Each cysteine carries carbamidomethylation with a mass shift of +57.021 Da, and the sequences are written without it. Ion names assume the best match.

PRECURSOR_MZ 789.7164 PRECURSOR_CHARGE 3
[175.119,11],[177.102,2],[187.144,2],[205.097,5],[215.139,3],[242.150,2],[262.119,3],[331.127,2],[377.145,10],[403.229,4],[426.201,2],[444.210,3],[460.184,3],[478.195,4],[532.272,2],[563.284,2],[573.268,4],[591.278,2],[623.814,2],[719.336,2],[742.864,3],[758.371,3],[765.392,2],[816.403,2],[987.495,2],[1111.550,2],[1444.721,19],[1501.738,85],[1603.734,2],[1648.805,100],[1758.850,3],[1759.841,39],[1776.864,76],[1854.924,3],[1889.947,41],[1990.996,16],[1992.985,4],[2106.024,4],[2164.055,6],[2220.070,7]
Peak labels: 175.12 = y1 +R; 403.23 = y3 +LD; 532.27 = y4 +E; 758.37 = y6 +PE; 623.81 = y10^2; 1444.72 = y12 +PT; 1501.74 = y13 +G; 1648.81 = y14 +F; 1776.86 = y15 +Q; 1889.95 = y16 +L; 1991.00 = y17 +T; 2106.02 = y18 +D; 2220.07 = y20 +GG; 205.10 = b2 +FG; 262.12 = b3 +G; 377.15 = b4 +D; 478.20 = b5 +T; 591.28 = b6 +L; 719.34 = b7 +Q; 742.86 = y13-NH3^2; 1758.85 = y15-H2O; 1759.84 = y15-NH3; 987.50 = y17-NH3^2; 460.18 = b5-H2O; 573.27 = b6-H2O; 177.10 = a2; 563.28 = a6; 187.14 = internal-TL-CO; 215.14 = internal-TL; 242.15 = internal-LQ; 331.13 = internal-GGDT
ID: FGGDTLQFGPTFNARPEELDR (almost certain)
PTMs: none | Precursor error: -0.7 ppm | Intensity explained: 95% | Source protein: Beta-alanine--pyruvate aminotransferase (bauA, Q9I700) | Protein positions: 415-435 | Organism: Pseudomonas aeruginosa | Observed mass: 2366.127 Da | Residues whose order the peaks leave open: P10-T11, F12-R15, P16-E17, L19-D20

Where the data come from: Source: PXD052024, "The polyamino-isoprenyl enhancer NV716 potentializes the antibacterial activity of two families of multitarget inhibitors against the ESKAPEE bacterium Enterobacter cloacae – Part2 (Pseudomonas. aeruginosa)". Organism: Pseudomonas aeruginosa BWHPSA046. Sample conditions: strain: PAO1; material: total cell lysate; extract: streptavidin enrichment of desthiobiotin-clicked proteins. Peptides were produced with trypsin as the protease. Mass spectrometer: Q Exactive Plus. Multiply charged fragments may be listed at their singly charged m/z, since the data were charge-deconvoluted.